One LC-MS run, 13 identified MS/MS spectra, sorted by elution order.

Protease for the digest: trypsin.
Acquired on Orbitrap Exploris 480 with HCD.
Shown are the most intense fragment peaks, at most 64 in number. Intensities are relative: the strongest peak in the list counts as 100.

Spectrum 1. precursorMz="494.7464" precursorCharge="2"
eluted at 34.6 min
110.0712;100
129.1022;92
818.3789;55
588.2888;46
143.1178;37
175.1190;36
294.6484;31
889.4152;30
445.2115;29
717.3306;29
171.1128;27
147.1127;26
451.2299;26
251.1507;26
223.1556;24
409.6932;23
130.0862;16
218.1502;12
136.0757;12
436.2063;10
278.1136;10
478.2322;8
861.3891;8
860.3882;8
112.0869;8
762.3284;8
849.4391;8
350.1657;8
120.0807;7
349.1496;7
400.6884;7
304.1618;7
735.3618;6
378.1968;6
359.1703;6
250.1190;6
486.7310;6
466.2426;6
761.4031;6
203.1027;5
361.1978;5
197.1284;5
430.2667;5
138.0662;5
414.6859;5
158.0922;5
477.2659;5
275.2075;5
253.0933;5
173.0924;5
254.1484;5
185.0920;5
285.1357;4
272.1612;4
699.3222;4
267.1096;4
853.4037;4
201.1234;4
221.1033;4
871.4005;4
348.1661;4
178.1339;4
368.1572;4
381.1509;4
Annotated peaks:
m/z 175.12: y1+
m/z 304.16: y2+
m/z 451.23: y3+
m/z 588.29: y4+
m/z 294.65: y4++
m/z 717.33: y5+
m/z 359.17: y5++
m/z 818.38: y6+
m/z 409.69: y6++
m/z 889.42: y7+
m/z 445.21: y7++
m/z 171.11: b2+
m/z 272.16: b3+
m/z 158.09: y1-NH3+
m/z 699.32: y5-H2O+
m/z 350.17: y5-H2O++
m/z 400.69: y6-H2O++
m/z 871.40: y7-H2O+
m/z 436.21: y7-H2O++
m/z 254.15: b3-H2O+
m/z 143.12: a2+
m/z 173.09: int(AT)
m/z 267.11: int(EH)
m/z 285.14: int(HF)
m/z 368.16: int(TEH)
m/z 110.07: immonium H
m/z 112.09: immonium R-NH3
m/z 120.08: immonium F
Suggested sequence: VATEHFER, 0.99
Chemical formula: C43H65N13O14
Mass error: +0.9 ppm
Matched intensity: 60%
Neutral mass: 987.478 Da

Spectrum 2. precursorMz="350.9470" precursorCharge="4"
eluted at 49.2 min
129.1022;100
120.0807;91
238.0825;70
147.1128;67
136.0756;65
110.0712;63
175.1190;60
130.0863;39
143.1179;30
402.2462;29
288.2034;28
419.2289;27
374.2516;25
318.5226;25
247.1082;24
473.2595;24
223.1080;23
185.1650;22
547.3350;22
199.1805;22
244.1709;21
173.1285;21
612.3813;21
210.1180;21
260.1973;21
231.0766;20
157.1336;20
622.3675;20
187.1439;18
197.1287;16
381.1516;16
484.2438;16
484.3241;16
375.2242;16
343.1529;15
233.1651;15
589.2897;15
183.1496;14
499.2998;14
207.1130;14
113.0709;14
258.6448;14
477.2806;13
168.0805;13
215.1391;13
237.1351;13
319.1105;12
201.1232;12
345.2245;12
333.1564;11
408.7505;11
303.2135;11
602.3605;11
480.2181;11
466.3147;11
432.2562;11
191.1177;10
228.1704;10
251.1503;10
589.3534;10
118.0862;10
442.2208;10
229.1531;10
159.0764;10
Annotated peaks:
m/z 175.12: y1+
m/z 303.21: y2+
m/z 374.25: y3+
m/z 244.17: y4++
m/z 602.36: y5+
m/z 408.75: y7++
m/z 477.28: y8++
m/z 318.52: y8+++
m/z 375.22: y10+++
m/z 110.07: immonium H
m/z 136.08: immonium Y
Suggested sequence: NYGIHTLDIAKR, 0.99
Chemical formula: C62H101N19O18
Mass error: +1.2 ppm
Matched intensity: 22%
Neutral mass: 1399.759 Da

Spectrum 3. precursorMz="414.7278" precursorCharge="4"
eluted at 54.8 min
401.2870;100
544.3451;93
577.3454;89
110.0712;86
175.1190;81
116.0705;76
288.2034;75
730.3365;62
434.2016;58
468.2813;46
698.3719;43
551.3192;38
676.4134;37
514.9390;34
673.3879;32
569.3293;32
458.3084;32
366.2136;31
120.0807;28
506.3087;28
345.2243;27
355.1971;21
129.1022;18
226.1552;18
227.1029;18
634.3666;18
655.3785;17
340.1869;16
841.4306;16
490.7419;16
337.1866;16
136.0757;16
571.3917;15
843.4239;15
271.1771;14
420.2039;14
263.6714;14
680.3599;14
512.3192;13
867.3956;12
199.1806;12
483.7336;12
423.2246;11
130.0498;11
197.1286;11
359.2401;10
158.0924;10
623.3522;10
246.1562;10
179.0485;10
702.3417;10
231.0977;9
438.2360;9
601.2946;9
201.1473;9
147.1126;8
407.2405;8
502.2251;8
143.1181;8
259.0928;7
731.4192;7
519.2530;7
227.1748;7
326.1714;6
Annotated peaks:
m/z 175.12: y1+
m/z 246.16: y2+
m/z 359.24: y3+
m/z 506.31: y4+
m/z 577.35: y5+
m/z 676.41: y6+
m/z 407.24: y7++
m/z 514.94: y13+++
m/z 843.42: b7+
m/z 490.74: b8++
m/z 158.09: y1-NH3+
m/z 502.23: int(SREE)
m/z 110.07: immonium H
m/z 120.08: immonium F
Suggested sequence: ISREEVEHVAFLAR, 0.99
Chemical formula: C73H118N22O22
Mass error: +1.8 ppm
Matched intensity: 28%
Neutral mass: 1654.882 Da

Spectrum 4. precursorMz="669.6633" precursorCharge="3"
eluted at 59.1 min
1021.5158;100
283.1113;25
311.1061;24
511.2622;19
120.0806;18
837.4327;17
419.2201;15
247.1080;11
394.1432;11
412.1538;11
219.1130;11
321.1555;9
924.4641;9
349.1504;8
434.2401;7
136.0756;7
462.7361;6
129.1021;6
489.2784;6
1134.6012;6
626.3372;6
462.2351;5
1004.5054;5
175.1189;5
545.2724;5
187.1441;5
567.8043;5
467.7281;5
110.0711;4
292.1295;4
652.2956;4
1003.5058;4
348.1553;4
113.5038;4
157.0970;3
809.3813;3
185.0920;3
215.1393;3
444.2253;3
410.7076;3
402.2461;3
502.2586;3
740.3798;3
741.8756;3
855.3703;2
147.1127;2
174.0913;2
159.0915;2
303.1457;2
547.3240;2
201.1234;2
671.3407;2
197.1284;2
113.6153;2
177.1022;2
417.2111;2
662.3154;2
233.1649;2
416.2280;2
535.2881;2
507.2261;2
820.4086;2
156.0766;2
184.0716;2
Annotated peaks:
m/z 175.12: y1+
m/z 402.25: y4+
m/z 489.28: y5+
m/z 626.34: y6+
m/z 740.38: y7+
m/z 837.43: y8+
m/z 419.22: y8++
m/z 924.46: y9+
m/z 462.74: y9++
m/z 1021.52: y10+
m/z 511.26: y10++
m/z 1134.60: y11+
m/z 567.80: y11++
m/z 741.88: y15++
m/z 311.11: b2+
m/z 412.15: b3+
m/z 820.41: y8-NH3+
m/z 410.71: y8-NH3++
m/z 1003.51: y10-H2O+
m/z 502.26: y10-H2O++
m/z 247.11: b2-CH4SO+
m/z 348.16: b3-CH4SO+
m/z 394.14: b3-H2O+
m/z 507.23: b4-H2O+
m/z 662.32: b7-CH4SO+
m/z 809.38: b8-CH4SO+
m/z 855.37: b8-H2O+
m/z 283.11: a2+
m/z 157.10: int(PS-CO)
m/z 185.09: int(PS)
m/z 187.14: int(TL-CO)
m/z 197.13: int(TL-H2O)
m/z 215.14: int(TL)
m/z 292.13: int(SGF)
m/z 349.15: int(GSGF)
m/z 110.07: immonium H
m/z 120.08: immonium F
m/z 136.08: immonium Y
Suggested sequence: M(+15.99)YTLGSGFIPSPNHSGGLR, 0.99
Chemical formula: C88H135N25O27S
Mass error: +0.0 ppm
Matched intensity: 80%
Neutral mass: 2005.968 Da

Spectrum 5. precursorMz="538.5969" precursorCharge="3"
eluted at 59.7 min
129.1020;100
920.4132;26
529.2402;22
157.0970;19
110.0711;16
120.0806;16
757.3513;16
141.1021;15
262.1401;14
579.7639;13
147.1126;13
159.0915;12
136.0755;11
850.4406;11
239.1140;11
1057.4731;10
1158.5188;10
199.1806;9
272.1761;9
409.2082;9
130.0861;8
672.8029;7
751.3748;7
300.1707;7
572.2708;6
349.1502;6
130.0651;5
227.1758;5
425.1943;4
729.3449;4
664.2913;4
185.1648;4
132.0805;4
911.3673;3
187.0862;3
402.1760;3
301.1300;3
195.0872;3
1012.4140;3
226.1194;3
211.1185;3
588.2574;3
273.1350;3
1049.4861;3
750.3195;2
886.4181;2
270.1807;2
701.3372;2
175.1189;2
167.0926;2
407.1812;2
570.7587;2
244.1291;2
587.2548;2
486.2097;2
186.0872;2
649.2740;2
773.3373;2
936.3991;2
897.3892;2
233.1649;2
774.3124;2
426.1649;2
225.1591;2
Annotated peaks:
m/z 147.11: y1+
m/z 262.14: y2+
m/z 409.21: y3+
m/z 572.27: y4+
m/z 757.35: y6+
m/z 920.41: y7+
m/z 1057.47: y8+
m/z 529.24: y8++
m/z 1158.52: y9+
m/z 579.76: y9++
m/z 672.80: y10++
m/z 729.34: y11++
m/z 157.10: b2+
m/z 270.18: b3+
m/z 130.09: y1-NH3+
m/z 244.13: y2-H2O+
m/z 570.76: y9-H2O++
m/z 664.29: y10-NH3++
m/z 129.10: a2+
m/z 186.09: int(GQ)
m/z 211.12: int(TH-CO)
m/z 239.11: int(TH)
m/z 272.18: int(LW-CO)
m/z 273.14: int(HY-CO)
m/z 300.17: int(LW)
m/z 301.13: int(HY)
m/z 349.15: int(YGQ)
m/z 402.18: int(THY)
m/z 407.18: int(WTH-H2O)
m/z 425.19: int(WTH)
m/z 426.16: int(YFD)
m/z 486.21: int(HYGQ)
m/z 588.26: int(WTHY)
m/z 110.07: immonium H
m/z 120.08: immonium F
m/z 136.08: immonium Y
m/z 159.09: immonium W
Suggested sequence: GVLWTHYGQYFDK, 0.99
Chemical formula: C78H104N18O20
Mass error: +0.9 ppm
Matched intensity: 80%
Neutral mass: 1612.769 Da

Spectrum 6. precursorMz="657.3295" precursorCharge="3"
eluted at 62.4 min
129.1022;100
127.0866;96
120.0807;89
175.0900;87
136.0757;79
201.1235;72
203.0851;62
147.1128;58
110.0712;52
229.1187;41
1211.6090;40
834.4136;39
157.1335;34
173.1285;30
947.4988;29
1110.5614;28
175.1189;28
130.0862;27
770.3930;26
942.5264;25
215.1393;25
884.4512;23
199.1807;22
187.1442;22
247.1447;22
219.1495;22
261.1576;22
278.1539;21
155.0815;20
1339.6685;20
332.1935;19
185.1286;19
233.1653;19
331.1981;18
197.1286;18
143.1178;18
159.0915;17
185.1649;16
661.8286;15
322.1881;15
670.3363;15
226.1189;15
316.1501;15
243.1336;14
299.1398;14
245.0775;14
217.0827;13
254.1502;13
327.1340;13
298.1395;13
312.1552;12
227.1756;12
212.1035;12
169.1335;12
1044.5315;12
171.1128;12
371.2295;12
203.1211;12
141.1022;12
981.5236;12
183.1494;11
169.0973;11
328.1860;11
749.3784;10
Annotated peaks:
m/z 147.11: y1+
m/z 278.15: y2+
m/z 834.41: y7+
m/z 947.50: y8+
m/z 1110.56: y9+
m/z 1211.61: y10+
m/z 1339.67: y11+
m/z 670.34: y11++
m/z 770.39: y13++
m/z 884.45: y15++
m/z 203.09: b2+
m/z 129.10: y1-H2O+
m/z 130.09: y1-NH3+
m/z 661.83: y11-NH3++
m/z 175.09: a2+
m/z 298.14: int(VES-H2O)
m/z 316.15: int(VES)
m/z 136.08: immonium Y
Suggested sequence: AMVESIQTYLGDRVEMK, 0.99
Chemical formula: C84H140N22O28S2
Mass error: +0.9 ppm
Matched intensity: 40%
Neutral mass: 1968.967 Da

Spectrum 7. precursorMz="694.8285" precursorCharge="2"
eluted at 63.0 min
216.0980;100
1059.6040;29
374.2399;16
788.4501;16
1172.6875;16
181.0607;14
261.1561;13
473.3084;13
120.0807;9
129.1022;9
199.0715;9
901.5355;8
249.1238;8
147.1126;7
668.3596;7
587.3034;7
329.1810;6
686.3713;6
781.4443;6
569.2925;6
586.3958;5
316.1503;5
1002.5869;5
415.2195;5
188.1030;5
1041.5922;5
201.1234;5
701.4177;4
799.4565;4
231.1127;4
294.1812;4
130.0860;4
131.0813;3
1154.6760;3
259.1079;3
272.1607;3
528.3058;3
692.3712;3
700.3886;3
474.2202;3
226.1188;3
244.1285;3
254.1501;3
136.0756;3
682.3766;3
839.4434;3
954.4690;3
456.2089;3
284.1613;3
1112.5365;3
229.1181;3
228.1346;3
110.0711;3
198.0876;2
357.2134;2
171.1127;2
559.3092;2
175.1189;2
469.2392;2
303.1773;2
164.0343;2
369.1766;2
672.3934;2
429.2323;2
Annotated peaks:
m/z 147.11: y1+
m/z 294.18: y2+
m/z 692.37: y6+
m/z 839.44: y7+
m/z 954.47: y8+
m/z 1112.54: y10+
m/z 129.10: y1-H2O+
m/z 130.09: y1-NH3+
m/z 259.11: b2-H2O+
m/z 249.12: a2+
m/z 120.08: immonium F
Suggested sequence: EFGTDFNNGIFK, 0.90
Chemical formula: C64H89N15O20
Mass error: +1.2 ppm
Matched intensity: 13%
Neutral mass: 1387.642 Da

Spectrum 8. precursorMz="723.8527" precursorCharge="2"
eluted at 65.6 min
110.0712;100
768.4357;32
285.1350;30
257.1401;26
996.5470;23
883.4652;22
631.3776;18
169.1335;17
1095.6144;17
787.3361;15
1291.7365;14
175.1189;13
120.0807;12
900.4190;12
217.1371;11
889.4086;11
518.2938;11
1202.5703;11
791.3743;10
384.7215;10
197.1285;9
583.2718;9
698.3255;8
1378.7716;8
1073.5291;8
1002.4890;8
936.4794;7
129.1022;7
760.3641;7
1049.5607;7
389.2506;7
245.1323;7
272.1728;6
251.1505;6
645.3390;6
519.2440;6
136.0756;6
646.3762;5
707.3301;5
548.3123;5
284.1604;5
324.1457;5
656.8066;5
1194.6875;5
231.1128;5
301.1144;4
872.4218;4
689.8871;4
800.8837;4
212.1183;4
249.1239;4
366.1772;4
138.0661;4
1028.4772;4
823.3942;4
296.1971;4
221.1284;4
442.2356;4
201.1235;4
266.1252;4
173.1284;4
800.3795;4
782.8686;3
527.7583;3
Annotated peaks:
m/z 175.12: y1+
m/z 272.17: y2+
m/z 645.34: y5+
m/z 760.36: y6+
m/z 889.41: y7+
m/z 1002.49: y8+
m/z 1073.53: y9+
m/z 1202.57: y10+
m/z 245.13: b2+
m/z 217.14: a2+
Suggested sequence: LMEALEDMEIPR, 0.90
Chemical formula: C61H103N15O21S2
Mass error: +1.0 ppm
Matched intensity: 14%
Neutral mass: 1445.691 Da

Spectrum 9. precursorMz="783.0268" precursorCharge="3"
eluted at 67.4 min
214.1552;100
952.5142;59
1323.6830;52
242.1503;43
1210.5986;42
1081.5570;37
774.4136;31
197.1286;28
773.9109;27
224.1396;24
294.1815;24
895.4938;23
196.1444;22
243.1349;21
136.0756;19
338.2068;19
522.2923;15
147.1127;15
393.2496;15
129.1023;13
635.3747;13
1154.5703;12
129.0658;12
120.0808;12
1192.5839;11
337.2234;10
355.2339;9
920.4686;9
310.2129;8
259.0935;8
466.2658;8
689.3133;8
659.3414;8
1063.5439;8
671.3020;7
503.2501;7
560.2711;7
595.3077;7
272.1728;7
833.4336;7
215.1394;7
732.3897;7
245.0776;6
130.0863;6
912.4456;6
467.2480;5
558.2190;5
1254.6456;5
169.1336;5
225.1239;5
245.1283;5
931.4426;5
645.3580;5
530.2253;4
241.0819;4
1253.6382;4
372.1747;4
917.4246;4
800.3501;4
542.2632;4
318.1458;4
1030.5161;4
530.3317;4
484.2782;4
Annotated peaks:
m/z 147.11: y1+
m/z 530.33: y5+
m/z 645.36: y6+
m/z 732.39: y7+
m/z 833.43: y8+
m/z 920.47: y9+
m/z 542.26: y10++
m/z 245.08: b2+
m/z 129.10: y1-H2O+
m/z 130.09: y1-NH3+
m/z 120.08: immonium F
m/z 136.08: immonium Y
Suggested sequence: EDMPFISVETDYSTSDAAQLK, 0.90
Chemical formula: C101H155N23O39S
Mass error: +0.5 ppm
Matched intensity: 12%
Neutral mass: 2346.059 Da
Looks chimeric with: QIIEEGPYLEVFK, charge 2, m/z 782.92; its peaks: b2+ 242.15, y2+ 294.18, b3+ 355.23, y3+ 393.25, b4+ 484.28, y4+ 522.29, y5+ 635.37, y7+ 895.49, y8+ 952.51, y9+ 1081.56, y10+ 1210.60, y11+ 1323.68

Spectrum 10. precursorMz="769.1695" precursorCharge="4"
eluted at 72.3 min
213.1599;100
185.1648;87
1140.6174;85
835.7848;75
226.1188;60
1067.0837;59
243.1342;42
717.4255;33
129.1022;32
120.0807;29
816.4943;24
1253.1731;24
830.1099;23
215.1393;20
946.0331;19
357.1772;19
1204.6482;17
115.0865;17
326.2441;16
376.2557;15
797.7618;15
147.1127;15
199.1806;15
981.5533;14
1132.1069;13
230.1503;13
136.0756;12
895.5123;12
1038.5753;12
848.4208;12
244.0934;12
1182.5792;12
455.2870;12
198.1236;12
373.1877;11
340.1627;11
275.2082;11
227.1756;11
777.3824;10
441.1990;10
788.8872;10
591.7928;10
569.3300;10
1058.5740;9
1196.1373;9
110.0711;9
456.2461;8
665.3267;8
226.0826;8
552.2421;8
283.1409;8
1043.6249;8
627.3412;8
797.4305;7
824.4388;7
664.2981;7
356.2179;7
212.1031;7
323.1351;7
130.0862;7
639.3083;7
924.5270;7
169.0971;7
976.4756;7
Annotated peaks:
m/z 147.11: y1+
m/z 275.21: y2+
m/z 376.26: y3+
m/z 717.43: y6+
m/z 816.49: y7+
m/z 1043.62: y9+
m/z 895.51: y16++
m/z 946.03: y17++
m/z 981.55: y18++
m/z 1038.58: y19++
m/z 1067.08: y20++
m/z 1140.62: y21++
m/z 1204.65: y22++
m/z 1253.17: y23++
m/z 835.78: y23+++
m/z 213.16: b2+
m/z 326.24: b3+
m/z 455.29: b4+
m/z 569.33: b5+
m/z 129.10: y1-H2O+
m/z 130.09: y1-NH3+
m/z 1058.57: y20-NH3++
m/z 1132.11: y21-NH3++
m/z 1196.14: y22-NH3++
m/z 185.16: a2+
m/z 198.12: int(PQ-CO)
m/z 199.18: int(LI-CO)
m/z 212.10: int(NP)
m/z 215.14: int(IT)
m/z 226.08: int(EN-H2O)
m/z 226.12: int(PQ)
m/z 227.18: int(LI)
m/z 230.15: int(TK)
m/z 243.13: int(IE)
m/z 244.09: int(EN)
m/z 340.16: int(NPQ)
m/z 356.22: int(LIE)
m/z 357.18: int(IEN)
m/z 373.19: int(PQF)
m/z 120.08: immonium F
Suggested sequence: VLIENPQFGNATGFRIMAANLVNNITKK, 0.99
Chemical formula: C137H225N39O39S
Mass error: -1.7 ppm
Matched intensity: 81%
Neutral mass: 3072.649 Da

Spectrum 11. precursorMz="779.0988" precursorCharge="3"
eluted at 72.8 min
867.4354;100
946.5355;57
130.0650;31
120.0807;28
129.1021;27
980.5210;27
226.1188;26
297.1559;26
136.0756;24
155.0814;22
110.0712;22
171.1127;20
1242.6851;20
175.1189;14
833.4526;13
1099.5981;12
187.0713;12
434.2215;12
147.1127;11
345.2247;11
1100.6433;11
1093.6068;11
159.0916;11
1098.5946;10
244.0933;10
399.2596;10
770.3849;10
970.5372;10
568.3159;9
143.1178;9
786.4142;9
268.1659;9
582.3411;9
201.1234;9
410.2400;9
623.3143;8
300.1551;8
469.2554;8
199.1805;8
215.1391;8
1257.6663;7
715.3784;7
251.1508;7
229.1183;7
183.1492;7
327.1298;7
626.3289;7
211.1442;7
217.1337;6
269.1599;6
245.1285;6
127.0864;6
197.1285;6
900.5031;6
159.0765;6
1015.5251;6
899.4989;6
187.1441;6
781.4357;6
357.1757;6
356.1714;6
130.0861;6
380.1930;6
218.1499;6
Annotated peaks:
m/z 175.12: y1+
m/z 345.22: y3+
m/z 623.31: y5+
m/z 770.38: y6+
m/z 867.44: y7+
m/z 434.22: y7++
m/z 980.52: y8+
m/z 1093.61: y9+
m/z 833.45: b8+
m/z 946.54: b9+
m/z 1242.69: b13+
m/z 268.17: b3-NH3+
m/z 127.09: int(PG-CO)
m/z 143.12: int(GI-CO)
m/z 155.08: int(PG)
m/z 159.08: int(DA-CO)
m/z 171.11: int(GI)
m/z 183.15: int(IP-CO)
m/z 187.07: int(DA)
m/z 211.14: int(IP)
m/z 217.13: int(PF-CO)
m/z 226.12: int(PGA)
m/z 245.13: int(PF)
m/z 297.16: int(PGAA)
m/z 410.24: int(PGAAI)
m/z 120.08: immonium F
m/z 136.08: immonium Y
Suggested sequence: KGVSQIYGIPGAAILPFYDAVR, 0.90
Chemical formula: C110H171N27O29
Mass error: +0.4 ppm
Matched intensity: 59%
Neutral mass: 2334.275 Da

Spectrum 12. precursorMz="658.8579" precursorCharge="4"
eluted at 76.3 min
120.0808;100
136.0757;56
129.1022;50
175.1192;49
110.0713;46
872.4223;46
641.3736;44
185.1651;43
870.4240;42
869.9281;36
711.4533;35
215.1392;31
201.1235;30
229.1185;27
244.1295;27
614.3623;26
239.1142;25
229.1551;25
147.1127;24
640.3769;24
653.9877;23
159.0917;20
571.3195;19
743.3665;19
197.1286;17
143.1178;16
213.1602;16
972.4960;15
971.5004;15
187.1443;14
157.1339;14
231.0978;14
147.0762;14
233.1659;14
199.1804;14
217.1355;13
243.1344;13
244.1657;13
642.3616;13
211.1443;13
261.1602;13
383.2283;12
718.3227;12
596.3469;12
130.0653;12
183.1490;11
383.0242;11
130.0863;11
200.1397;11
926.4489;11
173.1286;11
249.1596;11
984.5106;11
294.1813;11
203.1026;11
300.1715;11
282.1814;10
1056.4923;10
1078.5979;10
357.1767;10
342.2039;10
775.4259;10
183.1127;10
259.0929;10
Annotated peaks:
m/z 175.12: y1+
m/z 711.45: y6+
m/z 1078.60: y9+
m/z 596.35: y10++
m/z 571.32: b5+
m/z 872.42: b7+
m/z 971.50: b8+
m/z 120.08: b2-NH3++
m/z 342.20: int(VLE)
m/z 110.07: immonium H
m/z 159.09: immonium W
m/z 972.50: b8+ isotope
Suggested sequence: VRSEVWDVLEEVITEHPVLLNR, 0.90
Chemical formula: C118H190N32O36
Mass error: +0.2 ppm
Matched intensity: 28%
Neutral mass: 2631.402 Da

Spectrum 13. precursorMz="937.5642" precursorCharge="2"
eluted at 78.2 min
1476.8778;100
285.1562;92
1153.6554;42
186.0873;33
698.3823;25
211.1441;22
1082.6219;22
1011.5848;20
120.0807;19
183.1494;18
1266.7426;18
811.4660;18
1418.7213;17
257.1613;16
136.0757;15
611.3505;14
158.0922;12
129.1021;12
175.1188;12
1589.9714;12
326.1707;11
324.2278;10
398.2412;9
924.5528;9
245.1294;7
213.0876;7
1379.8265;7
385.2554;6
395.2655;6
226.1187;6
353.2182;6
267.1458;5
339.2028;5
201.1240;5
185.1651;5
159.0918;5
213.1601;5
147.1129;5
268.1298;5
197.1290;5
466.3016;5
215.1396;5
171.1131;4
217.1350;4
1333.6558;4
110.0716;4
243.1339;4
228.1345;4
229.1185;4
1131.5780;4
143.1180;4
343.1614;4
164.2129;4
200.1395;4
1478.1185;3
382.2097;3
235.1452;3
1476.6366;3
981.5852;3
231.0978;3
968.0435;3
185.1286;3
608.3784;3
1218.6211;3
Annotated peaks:
m/z 175.12: y1+
m/z 385.26: y3+
m/z 611.35: y5+
m/z 698.38: y6+
m/z 811.47: y7+
m/z 924.55: y8+
m/z 1011.58: y9+
m/z 1082.62: y10+
m/z 1153.66: y11+
m/z 1266.74: y12+
m/z 1379.83: y13+
m/z 1476.88: y14+
m/z 1589.97: y15+
m/z 186.09: b2+
m/z 285.16: b3+
m/z 398.24: b4+
m/z 608.38: b6+
m/z 267.15: b3-H2O+
m/z 268.13: b3-NH3+
m/z 158.09: a2+
m/z 257.16: a3+
m/z 143.12: int(AV-CO)
m/z 171.11: int(AV)
m/z 183.15: int(LP-CO)
m/z 185.13: int(IA)
m/z 185.17: int(VL-CO)
m/z 201.12: int(SL)
m/z 211.14: int(LP)
m/z 213.16: int(VL)
m/z 324.23: int(LPL)
m/z 395.27: int(PLIA)
m/z 466.30: int(PLIAA)
Suggested sequence: NAVLPLIAASLLSPEPIR, 0.99
Chemical formula: C86H148N22O24
Mass error: +5.4 ppm
Matched intensity: 75%
Neutral mass: 1873.114 Da